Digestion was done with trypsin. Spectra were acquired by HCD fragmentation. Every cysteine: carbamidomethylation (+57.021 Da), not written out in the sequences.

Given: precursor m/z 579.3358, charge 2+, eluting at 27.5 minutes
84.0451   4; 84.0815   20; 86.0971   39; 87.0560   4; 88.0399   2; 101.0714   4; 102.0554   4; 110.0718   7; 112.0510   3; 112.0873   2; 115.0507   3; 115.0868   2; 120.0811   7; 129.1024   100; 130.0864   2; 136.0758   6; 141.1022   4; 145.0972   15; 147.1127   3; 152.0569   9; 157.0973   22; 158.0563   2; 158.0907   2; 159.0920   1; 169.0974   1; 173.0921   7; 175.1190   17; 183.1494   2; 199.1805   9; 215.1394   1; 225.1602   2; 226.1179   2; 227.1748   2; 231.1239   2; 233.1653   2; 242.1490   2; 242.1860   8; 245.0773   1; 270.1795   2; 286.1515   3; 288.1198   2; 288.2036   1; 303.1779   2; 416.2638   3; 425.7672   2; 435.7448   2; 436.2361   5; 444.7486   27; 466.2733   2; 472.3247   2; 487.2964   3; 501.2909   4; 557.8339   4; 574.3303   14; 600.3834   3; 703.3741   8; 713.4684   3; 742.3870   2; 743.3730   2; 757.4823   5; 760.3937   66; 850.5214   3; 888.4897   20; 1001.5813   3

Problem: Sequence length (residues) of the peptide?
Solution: The peptide has 10 residues.

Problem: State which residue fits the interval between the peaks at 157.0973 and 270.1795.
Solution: Gap 113.0822: leucine or isoleucine (L/I), residue mass 113.0841.

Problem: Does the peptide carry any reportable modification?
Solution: Yes, as follows: carbamylation on the N-terminus.

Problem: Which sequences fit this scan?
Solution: [Carbamyl]-LLKGESALQR
Match probability: 0.99

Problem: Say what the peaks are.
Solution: 84.0451 -> imm. E-18 | 84.0815 -> imm. K-17 | 86.0971 -> imm. L/I | 101.0714 -> imm. Q | 102.0554 -> imm. E | 112.0873 -> imm. R-17 | 129.1024 -> a1 | 157.0973 -> b1 | 158.0907 -> y1-17 | 175.1190 -> y1 | 242.1490 -> int. LQ | 242.1860 -> a2 | 270.1795 -> b2 | 286.1515 -> y2-17 | 288.1198 -> int. ESA | 303.1779 -> y2 | 416.2638 -> y3 | 435.7448 -> y8-18(2+) | 436.2361 -> y8-17(2+) | 444.7486 -> y8(2+) | 487.2964 -> y4 | 501.2909 -> y9(2+) | 574.3303 -> y5 | 703.3741 -> y6 | 742.3870 -> y7-18 | 743.3730 -> y7-17 | 760.3937 -> y7 | 888.4897 -> y8 | 1001.5813 -> y9

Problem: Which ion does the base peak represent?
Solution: Assignment for m/z 129.1024: a1, i.e. the first residue (L), charge 1+, minus CO.

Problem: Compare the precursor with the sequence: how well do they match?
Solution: A theoretical m/z of 579.3355 puts the error at +0.5 ppm.